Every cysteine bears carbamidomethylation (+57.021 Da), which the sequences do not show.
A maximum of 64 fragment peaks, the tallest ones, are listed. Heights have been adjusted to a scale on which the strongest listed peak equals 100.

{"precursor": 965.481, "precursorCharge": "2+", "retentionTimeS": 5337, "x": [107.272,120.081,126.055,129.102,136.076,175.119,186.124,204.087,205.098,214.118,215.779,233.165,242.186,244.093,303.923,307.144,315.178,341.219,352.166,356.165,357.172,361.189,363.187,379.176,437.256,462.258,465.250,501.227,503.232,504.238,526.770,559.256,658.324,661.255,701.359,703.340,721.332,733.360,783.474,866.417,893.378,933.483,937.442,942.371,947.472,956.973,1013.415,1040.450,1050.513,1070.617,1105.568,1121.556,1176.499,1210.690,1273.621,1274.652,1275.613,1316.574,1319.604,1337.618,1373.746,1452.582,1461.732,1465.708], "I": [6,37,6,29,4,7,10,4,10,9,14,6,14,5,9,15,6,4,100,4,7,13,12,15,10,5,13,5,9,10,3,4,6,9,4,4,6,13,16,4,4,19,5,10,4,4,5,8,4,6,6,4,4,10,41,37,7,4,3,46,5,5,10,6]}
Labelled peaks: y1 = 175.119; y3 = 379.176; y6 = 721.332; y8 = 893.378; y9 = 1040.450; y12 = 1337.618; y13 = 1465.708; y13²⁺ = 733.360; b2 = 205.098; b3 = 352.166; b4 = 465.250; y3-CH4SO = 315.178; y12-CH4SO = 1273.621; y12-H2O = 1319.604; y13-CH4SO²⁺ = 701.359; a4 = 437.256; parent-CH4SO²⁺ = 933.483; parent-NH3²⁺ = 956.973; imm F = 120.081
Proposed peptide: GFFIKPTVFGDVQDGM[+15.9949]R, probability 99%
Calculated mass: 1928.9455 Da; Cleavages seen: 9 of 16; Organism: Mus musculus; Precursor neutral mass: 1928.947 Da

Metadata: The sample was obtained from Mus musculus. Experimental condition: genotype: wild type; health: healthy. Digestion: trypsin. Tandem mass spectra were obtained on Q Exactive HF-X by means of HCD fragmentation.